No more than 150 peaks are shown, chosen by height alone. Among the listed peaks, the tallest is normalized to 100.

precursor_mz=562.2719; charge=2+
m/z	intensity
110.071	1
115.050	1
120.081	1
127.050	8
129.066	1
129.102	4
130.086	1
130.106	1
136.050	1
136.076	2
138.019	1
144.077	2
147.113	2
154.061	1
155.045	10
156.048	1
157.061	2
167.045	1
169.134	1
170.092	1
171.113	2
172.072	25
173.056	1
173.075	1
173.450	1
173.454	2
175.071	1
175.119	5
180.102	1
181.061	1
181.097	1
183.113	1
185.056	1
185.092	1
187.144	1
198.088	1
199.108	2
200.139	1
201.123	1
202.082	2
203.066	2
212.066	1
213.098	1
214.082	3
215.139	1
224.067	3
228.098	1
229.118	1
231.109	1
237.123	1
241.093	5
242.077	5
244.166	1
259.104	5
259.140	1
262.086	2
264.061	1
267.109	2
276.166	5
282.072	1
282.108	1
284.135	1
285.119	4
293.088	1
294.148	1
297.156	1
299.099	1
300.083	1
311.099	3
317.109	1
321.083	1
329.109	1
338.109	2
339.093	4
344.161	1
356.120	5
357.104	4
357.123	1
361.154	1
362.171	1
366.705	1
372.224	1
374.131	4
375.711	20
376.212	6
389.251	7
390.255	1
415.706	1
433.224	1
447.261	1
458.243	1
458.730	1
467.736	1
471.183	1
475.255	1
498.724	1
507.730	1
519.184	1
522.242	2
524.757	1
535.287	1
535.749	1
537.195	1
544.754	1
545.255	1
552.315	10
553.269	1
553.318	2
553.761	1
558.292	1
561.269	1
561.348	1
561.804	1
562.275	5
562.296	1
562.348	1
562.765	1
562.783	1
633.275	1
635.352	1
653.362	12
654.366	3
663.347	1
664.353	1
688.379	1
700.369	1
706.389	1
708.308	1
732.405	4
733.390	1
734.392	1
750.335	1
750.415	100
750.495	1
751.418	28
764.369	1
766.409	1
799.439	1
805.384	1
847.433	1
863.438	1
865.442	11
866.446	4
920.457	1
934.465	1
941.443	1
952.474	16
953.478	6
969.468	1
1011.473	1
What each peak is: {"175.119": "y1 +R", "276.166": "y2 +T", "389.251": "y3 +L", "552.315": "y4 +Y", "653.362": "y5 +T", "750.415": "y6 +P", "375.711": "y6++", "865.442": "y7 +D", "433.224": "y7++", "952.474": "y8 +S", "172.072": "b2 +GN", "259.104": "b3 +S", "374.131": "b4 +D", "471.183": "b5 +P", "259.140": "y2-NH3", "372.224": "y3-NH3", "535.287": "y4-NH3", "635.352": "y5-H2O", "732.405": "y6-H2O", "733.390": "y6-NH3", "366.705": "y6-H2O++", "847.433": "y7-H2O", "934.465": "y8-H2O", "467.736": "y8-H2O++", "524.757": "y9-H2O++", "154.061": "b2-H2O", "155.045": "b2-NH3", "241.093": "b3-H2O", "242.077": "b3-NH3", "356.120": "b4-H2O", "357.104": "b4-NH3", "144.077": "a2", "231.109": "a3", "553.269": "precursor-H2O++", "553.761": "precursor-NH3++", "562.275": "precursor++", "171.113": "PT-CO internal", "175.071": "SD-CO internal", "181.097": "PT-H2O internal", "185.056": "SD-H2O internal", "187.144": "LT-CO internal", "199.108": "PT internal", "202.082": "NS internal", "203.066": "SD internal", "215.139": "LT internal", "299.099": "NSD-H2O internal", "317.109": "NSD internal", "344.161": "PTY-H2O internal", "362.171": "PTY internal", "475.255": "PTYL internal", "136.076": "imm(Y)", "156.048": "b2-NH3 iso1", "173.075": "b2 iso1", "357.123": "b4-H2O iso1", "376.212": "y6++ iso1", "390.255": "y3 iso1", "553.318": "y4 iso1", "654.366": "y5 iso1", "734.392": "y6-NH3 iso1", "751.418": "y6 iso1", "866.446": "y7 iso1", "953.478": "y8 iso1"}
Putative IDs:
1. GNSDPTYLTR [99%]
Mass error: -1.2 ppm; Matched intensity: 79%; Backbone bonds with an ion: 8 of 9; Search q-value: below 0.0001; Source protein: Lactate utilization protein B (SMUL_1034, A0AA86DZC1); Residues: 173-182; Taxon: Sulfurospirillum multivorans

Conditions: Organisms in this study: Sulfurospirillum multivorans and Sulfurospirillum cavolei NBRC 109482. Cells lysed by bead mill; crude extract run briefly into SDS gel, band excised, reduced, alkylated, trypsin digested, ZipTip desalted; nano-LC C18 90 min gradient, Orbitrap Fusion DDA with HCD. Sample conditions: material: cells; extract: crude extract, short SDS gel cleanup. Proteolytic enzyme: trypsin. Spectra were recorded on Orbitrap Fusion using HCD fragmentation.